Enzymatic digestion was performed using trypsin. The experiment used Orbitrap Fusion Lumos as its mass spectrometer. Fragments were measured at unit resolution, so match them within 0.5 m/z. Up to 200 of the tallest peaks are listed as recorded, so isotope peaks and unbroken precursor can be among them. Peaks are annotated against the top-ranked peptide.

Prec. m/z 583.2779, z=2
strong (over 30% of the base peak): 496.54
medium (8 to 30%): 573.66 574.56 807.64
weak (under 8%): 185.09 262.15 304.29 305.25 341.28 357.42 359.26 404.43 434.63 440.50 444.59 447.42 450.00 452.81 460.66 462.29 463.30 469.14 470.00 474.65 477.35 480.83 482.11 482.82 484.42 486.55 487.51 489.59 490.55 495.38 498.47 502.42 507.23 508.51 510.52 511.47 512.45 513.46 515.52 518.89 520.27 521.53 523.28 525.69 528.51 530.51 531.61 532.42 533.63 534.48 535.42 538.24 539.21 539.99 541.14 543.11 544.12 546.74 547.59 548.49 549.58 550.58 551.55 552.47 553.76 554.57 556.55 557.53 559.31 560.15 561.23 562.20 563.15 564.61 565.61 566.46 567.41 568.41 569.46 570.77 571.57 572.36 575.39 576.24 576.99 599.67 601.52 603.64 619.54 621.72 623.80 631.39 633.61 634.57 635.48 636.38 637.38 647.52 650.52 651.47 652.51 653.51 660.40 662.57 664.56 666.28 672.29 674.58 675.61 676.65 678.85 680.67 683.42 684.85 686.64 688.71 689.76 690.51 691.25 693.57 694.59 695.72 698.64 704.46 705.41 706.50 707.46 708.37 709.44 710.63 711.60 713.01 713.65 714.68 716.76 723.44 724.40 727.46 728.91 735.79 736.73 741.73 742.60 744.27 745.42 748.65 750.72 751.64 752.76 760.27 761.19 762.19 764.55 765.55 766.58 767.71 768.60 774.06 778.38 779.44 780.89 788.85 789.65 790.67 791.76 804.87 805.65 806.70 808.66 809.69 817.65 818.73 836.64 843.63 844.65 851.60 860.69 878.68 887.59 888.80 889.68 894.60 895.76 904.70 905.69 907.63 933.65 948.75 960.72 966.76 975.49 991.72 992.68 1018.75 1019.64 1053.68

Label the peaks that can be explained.
496.54 y9 2+
539.99 y10 2+
574.56 parent-H2O 2+
807.64 y7
808.66 y7 isotope
894.60 y8
895.76 y8 isotope

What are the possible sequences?
1. SSPSPSDFVSR, high

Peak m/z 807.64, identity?
The ion at m/z 807.64 is y7, corresponding to the last 7 residues (PSDFVSR), charge 1+.